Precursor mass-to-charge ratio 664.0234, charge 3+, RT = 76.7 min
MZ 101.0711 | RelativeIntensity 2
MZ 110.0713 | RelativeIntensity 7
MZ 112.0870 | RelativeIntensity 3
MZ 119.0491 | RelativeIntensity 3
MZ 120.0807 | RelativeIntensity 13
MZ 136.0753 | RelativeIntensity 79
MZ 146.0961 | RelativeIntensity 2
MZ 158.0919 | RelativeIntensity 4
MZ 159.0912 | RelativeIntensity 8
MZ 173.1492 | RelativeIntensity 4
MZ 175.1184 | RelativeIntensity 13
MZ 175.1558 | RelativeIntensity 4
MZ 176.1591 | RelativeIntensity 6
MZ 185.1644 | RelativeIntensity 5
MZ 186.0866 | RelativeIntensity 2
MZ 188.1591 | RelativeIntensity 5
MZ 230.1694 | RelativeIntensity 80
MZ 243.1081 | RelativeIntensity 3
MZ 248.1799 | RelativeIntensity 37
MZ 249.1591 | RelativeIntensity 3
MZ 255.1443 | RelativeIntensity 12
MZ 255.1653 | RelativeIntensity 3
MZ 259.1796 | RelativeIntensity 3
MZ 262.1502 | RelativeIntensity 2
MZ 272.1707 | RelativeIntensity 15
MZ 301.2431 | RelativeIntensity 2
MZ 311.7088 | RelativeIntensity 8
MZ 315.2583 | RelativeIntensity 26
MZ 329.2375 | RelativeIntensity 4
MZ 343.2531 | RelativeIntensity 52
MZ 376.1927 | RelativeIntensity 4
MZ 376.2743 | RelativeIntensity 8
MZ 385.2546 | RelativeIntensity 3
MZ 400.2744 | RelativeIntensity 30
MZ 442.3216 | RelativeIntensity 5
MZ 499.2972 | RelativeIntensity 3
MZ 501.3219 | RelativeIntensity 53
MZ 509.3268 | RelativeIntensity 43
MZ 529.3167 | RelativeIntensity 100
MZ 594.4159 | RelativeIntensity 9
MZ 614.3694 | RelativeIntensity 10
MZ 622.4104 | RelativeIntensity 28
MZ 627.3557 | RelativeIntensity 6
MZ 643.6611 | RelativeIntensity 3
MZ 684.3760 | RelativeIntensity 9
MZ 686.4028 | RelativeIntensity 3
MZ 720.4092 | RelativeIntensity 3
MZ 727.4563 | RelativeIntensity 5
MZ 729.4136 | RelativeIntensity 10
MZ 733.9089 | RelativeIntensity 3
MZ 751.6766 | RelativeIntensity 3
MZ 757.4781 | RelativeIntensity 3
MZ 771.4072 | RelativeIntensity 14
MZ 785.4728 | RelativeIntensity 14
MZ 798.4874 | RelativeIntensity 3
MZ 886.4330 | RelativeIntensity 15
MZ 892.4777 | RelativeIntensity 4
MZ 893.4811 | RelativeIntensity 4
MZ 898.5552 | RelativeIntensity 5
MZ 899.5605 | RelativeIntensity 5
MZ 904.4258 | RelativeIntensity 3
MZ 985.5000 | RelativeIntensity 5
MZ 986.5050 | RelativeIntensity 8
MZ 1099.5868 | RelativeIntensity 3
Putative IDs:
1. [+229.1629]-LP[+15.9949]C[+57.0215]IYLVDSGGANLPR | 75%
Precursor neutral mass: 1989.048 Da
Fragment annotation: 230.1694: intact tag, 136.0753: Y immonium, 343.2531: b(1), 315.2583: a(1), 272.1707: y(2), 886.4330: y(9), 771.4072: y(8), 175.1184: y(1), 255.1443: y(2)-17, 729.4136: b(4), 684.3760: y(7), 627.3557: y(6), 985.5000: y(10), 893.4811: b(5) 13C, 892.4777: b(5), 158.0919: y(1)-17, 499.2972: y(4), 385.2546: y(3), 112.0870: R-17 immonium, 243.1081: internal GAN, 186.0866: internal GGA

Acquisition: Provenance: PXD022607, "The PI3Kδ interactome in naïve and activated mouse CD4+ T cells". Source species: Mus musculus. Sample details: material: CD4+ T cell blasts; extract: streptavidin affinity purification; mixed: p110δ-AviTag vs control pull-down, unstimulated vs TCR-stimulated. Protein digestion was performed with trypsin. The instrument in this experiment was Q Exactive Plus; ions were fragmented by HCD.